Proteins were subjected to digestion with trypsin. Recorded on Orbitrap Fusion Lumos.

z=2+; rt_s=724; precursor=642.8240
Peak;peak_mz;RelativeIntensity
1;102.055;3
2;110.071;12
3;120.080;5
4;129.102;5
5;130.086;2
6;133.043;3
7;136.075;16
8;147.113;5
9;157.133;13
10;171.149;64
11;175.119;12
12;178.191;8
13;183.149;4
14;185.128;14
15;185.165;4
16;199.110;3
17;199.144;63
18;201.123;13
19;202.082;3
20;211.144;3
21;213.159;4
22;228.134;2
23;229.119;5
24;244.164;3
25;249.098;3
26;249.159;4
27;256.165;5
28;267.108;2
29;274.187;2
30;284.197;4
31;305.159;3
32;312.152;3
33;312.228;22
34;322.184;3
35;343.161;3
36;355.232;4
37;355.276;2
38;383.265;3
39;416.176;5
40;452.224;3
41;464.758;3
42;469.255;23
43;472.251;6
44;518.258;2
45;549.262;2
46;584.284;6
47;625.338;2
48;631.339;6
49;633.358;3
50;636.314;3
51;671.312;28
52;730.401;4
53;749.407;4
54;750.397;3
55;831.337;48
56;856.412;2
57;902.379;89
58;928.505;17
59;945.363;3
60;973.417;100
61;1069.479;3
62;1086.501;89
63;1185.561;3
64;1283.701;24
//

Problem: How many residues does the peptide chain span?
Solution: A total of 11 residues.

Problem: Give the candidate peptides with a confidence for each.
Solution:
#1 VVLAAC[Carbamidomethyl]SDFFR [almost certain]

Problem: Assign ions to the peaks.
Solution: [(120.080, "F immonium"), (133.043, "C(cam) immonium"), (157.133, "internal LA-CO"), (171.149, "a2+"), (175.119, "y1+"), (185.128, "internal LA"), (185.165, "internal VL-CO"), (199.144, "b2+"), (213.159, "internal VL"), (256.165, "internal LAA"), (284.197, "internal VLA"), (305.159, "y2-NH3+"), (312.228, "b3+"), (322.184, "y2+"), (355.232, "internal VLAA"), (383.265, "b4+"), (416.176, "y6++"), (452.224, "y3-NH3+"), (469.255, "y3+"), (584.284, "y4+"), (671.312, "y5+"), (831.337, "y6+"), (902.379, "y7+"), (973.417, "y8+"), (1069.479, "y9-NH3+"), (1086.501, "y9+"), (1185.561, "y10+")]